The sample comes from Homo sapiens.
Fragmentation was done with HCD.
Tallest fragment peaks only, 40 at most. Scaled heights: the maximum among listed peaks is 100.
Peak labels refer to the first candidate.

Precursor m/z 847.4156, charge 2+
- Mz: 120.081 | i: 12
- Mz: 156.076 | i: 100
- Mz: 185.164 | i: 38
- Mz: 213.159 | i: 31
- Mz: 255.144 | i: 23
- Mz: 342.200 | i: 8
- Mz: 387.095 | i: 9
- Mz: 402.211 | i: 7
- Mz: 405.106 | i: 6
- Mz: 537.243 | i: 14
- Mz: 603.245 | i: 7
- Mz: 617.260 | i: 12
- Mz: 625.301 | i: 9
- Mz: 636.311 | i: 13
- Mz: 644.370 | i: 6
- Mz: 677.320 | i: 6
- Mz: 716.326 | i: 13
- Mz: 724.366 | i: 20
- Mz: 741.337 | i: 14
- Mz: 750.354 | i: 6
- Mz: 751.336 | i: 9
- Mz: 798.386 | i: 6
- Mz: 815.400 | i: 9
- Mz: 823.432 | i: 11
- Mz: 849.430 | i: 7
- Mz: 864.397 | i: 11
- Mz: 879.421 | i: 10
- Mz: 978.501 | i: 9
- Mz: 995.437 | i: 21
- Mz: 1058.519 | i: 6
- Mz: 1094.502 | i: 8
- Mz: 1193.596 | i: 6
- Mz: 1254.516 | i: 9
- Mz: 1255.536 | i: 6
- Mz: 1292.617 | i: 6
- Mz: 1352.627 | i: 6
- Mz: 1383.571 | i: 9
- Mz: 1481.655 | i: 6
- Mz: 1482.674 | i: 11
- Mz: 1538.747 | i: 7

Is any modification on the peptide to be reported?
Yes, it carries carbamidomethylation on C4.

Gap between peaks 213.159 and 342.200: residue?
Observed 129.041, residue mass 129.043, matched to glutamate (E).

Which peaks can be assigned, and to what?
immonium F at 120.081, y1+ at 156.076, a2+ at 185.164, b2+ at 213.159, y2+ at 255.144, b3+ at 342.200, internal EC[Carbamidomethyl]D-H2O at 387.095, y3+ at 402.211, internal EC[Carbamidomethyl]D at 405.106, b5+ at 617.260, y5+ at 636.311, b6+ at 716.326, y12++ at 741.337, y6+ at 751.336, b7+ at 815.400, y7+ at 879.421, y8+ at 978.501, b9+ at 1058.519, b11+ at 1292.617, y11+ at 1352.627, y12+ at 1481.655, b13+ at 1538.747

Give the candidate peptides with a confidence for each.
#1 VIEC[Carbamidomethyl]DVVKDYAFVH (confidence 99%)

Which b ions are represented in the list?
b2, b3, b5, b6, b7, b9, b11 and b13.

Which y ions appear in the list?
y1, y2, y3, y5, y6, y7, y8, y11 and y12.

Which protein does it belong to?
RNA-binding protein 14 (RBM14, Q96PK6), residues 105 to 118.